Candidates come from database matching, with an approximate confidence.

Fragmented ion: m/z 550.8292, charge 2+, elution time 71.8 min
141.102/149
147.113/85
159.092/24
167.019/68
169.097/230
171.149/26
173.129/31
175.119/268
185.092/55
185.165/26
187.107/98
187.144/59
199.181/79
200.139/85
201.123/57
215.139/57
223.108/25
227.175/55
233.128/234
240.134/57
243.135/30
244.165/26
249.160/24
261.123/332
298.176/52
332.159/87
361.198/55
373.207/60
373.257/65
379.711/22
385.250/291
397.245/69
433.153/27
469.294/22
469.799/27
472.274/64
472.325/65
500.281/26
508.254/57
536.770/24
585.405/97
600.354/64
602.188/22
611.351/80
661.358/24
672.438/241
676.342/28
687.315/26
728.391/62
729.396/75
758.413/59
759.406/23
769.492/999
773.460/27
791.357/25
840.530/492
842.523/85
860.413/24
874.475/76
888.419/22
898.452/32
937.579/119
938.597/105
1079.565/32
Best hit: YPAPSLVVVR (prob. 99%)
Calculated monoisotopic mass: 1099.6390 Da
Precursor error: +4.4 ppm
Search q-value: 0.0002
Neutral mass: 1099.644 Da
Peak labels: 141.102 int PA-CO, 169.097 int PA, 173.129 int SL-CO, 175.119 y1, 185.092 int PS, 201.123 int SL, 233.128 a2, 261.123 b2, 298.176 int PSL, 332.159 b3, 373.257 y3, 385.250 y7 2+, 397.245 int PSLV, 469.294 y9 2+, 469.799 y9 2+ 13C, 472.325 y4, 585.405 y5, 672.438 y6, 728.391 b7, 769.492 y7, 840.530 y8, 937.579 y9

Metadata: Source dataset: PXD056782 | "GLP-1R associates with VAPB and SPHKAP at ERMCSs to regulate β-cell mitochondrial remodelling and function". The sample was sourced from Rattus norvegicus. Sample details: material: beta cell line (insulinoma cells); extract: anti-FLAG co-immunoprecipitate, on-bead tryptic digest. Proteins were cut into peptides with trypsin. Instrument used: Q Exactive. Fragmentation used: HCD.